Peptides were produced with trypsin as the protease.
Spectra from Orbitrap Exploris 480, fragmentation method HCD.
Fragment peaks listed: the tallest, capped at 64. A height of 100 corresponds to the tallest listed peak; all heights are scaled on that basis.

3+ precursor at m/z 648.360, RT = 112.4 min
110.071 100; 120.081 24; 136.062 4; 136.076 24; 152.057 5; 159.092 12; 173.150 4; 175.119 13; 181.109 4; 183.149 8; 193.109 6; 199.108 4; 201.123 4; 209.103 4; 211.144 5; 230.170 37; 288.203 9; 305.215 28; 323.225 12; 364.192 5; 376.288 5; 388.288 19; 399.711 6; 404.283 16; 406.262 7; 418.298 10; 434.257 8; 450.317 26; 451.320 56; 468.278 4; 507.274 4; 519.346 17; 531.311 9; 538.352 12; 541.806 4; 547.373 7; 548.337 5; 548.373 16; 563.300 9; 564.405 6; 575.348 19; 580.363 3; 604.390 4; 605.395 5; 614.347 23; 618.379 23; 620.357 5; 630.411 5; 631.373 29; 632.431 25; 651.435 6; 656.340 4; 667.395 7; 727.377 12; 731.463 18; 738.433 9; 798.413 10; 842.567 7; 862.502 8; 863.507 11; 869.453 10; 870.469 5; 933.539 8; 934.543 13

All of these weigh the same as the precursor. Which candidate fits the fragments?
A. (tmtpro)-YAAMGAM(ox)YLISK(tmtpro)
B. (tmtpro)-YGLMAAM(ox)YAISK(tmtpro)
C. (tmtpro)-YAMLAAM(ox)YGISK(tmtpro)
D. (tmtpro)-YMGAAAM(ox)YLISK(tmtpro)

(tmtpro)-YMGAAAM(ox)YLISK(tmtpro) (D). Counting the matched b and y ions gives 6 for A, 4 for B, 4 for C and 8 for D.

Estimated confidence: almost certain, 99%
Peak annotations: [(451.320, "y1"), (305.215, "intact tag"), (136.076, "immonium Y"), (538.352, "y2"), (727.377, "b4"), (798.413, "b5"), (869.453, "b6"), (651.435, "y3"), (468.278, "b1"), (656.340, "b3")]
Probably mixed in: (tmtpro)-VVDLMAHMASK(tmtpro)E (3+), giving y2 580.363, b3 618.379, y3 667.395, b4 731.463, y4 738.433, b5 862.502, b6 933.539